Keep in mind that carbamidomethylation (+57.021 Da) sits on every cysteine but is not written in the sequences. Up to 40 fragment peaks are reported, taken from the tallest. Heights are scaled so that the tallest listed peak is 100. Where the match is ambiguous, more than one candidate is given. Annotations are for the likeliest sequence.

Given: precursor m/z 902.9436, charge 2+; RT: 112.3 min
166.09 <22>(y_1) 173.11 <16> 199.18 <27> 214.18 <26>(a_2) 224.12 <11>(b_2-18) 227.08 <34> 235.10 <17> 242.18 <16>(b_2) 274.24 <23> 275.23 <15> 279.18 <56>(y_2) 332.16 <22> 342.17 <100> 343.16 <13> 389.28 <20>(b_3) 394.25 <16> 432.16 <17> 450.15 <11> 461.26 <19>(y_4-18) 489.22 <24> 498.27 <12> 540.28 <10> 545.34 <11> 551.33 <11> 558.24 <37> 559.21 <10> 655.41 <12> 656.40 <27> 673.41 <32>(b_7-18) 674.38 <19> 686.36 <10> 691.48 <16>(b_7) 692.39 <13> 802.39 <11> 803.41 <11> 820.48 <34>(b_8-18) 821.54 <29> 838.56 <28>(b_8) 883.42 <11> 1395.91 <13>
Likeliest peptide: QLFSGGTFPEDFSILF
P(correct): 90%
Mods: none | Molecular formula: C87H121N17O25 | Bond coverage: 6 of 15 | Neutral mass: 1803.873 Da | Cleavage: one end was not made by the enzyme | Order not shown by the fragments: Q1-L2, S4-T7, P9-I14

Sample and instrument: Peptides were produced with trypsin as the protease. Ion dissociation was performed by HCD. Expect fragment mass errors of up to 0.5 m/z.